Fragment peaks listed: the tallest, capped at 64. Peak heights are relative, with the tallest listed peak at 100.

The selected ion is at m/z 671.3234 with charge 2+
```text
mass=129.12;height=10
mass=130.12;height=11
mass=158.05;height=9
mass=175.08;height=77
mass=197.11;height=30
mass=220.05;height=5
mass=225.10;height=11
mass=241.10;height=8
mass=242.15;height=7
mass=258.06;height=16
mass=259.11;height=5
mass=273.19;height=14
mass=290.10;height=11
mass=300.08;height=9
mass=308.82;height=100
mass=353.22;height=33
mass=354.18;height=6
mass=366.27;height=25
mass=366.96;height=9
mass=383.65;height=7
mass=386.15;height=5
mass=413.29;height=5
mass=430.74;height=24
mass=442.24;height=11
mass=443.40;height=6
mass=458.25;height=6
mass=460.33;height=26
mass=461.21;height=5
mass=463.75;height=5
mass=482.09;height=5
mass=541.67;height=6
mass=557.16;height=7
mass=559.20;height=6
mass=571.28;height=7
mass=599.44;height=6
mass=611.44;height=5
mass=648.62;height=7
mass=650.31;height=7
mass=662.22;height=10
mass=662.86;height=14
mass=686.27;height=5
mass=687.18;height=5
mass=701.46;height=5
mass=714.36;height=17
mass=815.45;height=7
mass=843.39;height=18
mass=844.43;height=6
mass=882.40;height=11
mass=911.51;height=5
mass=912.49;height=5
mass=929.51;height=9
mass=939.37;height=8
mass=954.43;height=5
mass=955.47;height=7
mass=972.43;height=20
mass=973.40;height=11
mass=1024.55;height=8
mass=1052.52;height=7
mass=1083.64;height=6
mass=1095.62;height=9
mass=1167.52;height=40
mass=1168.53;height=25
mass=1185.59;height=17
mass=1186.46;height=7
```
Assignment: (-nh3)-QLQEEDRGIDR (prob. 0.99)
PTMs: ammonia loss on the N-terminus
Formula: C54H88N18O22
Mass error: +0.1 ppm
Bonds covered: 9 of 10
Species: Mus musculus
Order not shown by the fragments: Q1-L2
Fragment assignments:
```text
mass=129.12;height=10 ?
mass=130.12;height=11 ?
mass=158.05;height=9 y(1)-NH3
mass=175.08;height=77 y(1)
mass=197.11;height=30 a(2)
mass=220.05;height=5 ?
mass=225.10;height=11 b(2)
mass=241.10;height=8 ?
mass=242.15;height=7 ?
mass=258.06;height=16 ?
mass=259.11;height=5 ?
mass=273.19;height=14 y(2)-NH3
mass=290.10;height=11 y(2)
mass=300.08;height=9 ?
mass=308.82;height=100 y(5)^2+
mass=353.22;height=33 b(3)
mass=354.18;height=6 b(3) 13C
mass=366.27;height=25 y(6)^2+
mass=366.96;height=9 ?
mass=383.65;height=7 ?
mass=386.15;height=5 y(3)-NH3
mass=413.29;height=5 ?
mass=430.74;height=24 y(7)^2+
mass=442.24;height=11 y(4)-H2O
mass=443.40;height=6 ?
mass=458.25;height=6 ?
mass=460.33;height=26 y(4)
mass=461.21;height=5 y(4) 13C
mass=463.75;height=5 ?
mass=482.09;height=5 b(4)
mass=541.67;height=6 ?
mass=557.16;height=7 ?
mass=559.20;height=6 y(9)^2+
mass=571.28;height=7 ?
mass=599.44;height=6 ?
mass=611.44;height=5 ?
mass=648.62;height=7 ?
mass=650.31;height=7 ?
mass=662.22;height=10 precursor-H2O^2+
mass=662.86;height=14 ?
mass=686.27;height=5 ?
mass=687.18;height=5 ?
mass=701.46;height=5 ?
mass=714.36;height=17 y(6)-NH3
mass=815.45;height=7 ?
mass=843.39;height=18 y(7)-NH3
mass=844.43;height=6 y(7)-NH3 13C
mass=882.40;height=11 b(7)
mass=911.51;height=5 a(8)
mass=912.49;height=5 ?
mass=929.51;height=9 ?
mass=939.37;height=8 b(8)
mass=954.43;height=5 ?
mass=955.47;height=7 ?
mass=972.43;height=20 y(8)-NH3
mass=973.40;height=11 y(8)-NH3 13C
mass=1024.55;height=8 a(9)
mass=1052.52;height=7 b(9)
mass=1083.64;height=6 ?
mass=1095.62;height=9 ?
mass=1167.52;height=40 b(10)
mass=1168.53;height=25 b(10) 13C
mass=1185.59;height=17 ?
mass=1186.46;height=7 ?
```

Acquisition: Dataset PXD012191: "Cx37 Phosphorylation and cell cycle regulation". The analysed material came from Mus musculus. Cx37 immunoprecipitated (anti-V5 or anti-Cx37), SDS-PAGE, Coomassie band excised, in-gel trypsin digestion, C18 desalting; nanoLC on 50 cm EASY-Spray C18, positive ESI, Orbitrap Fusion Lumos MS/MS. Conditions of this sample: strain: iRin37-WT (rat insulinoma cell line); material: cells, immunoprecipitated Cx37 gel band; genotype: doxycycline-inducible wild type Cx37; time: 24 h doxycycline induction; extract: Cx37 immunoprecipitation, in-gel trypsin digest. Measurements were performed with Orbitrap Fusion Lumos as the instrument. Fragments were measured at unit resolution, so match them within 0.5 m/z.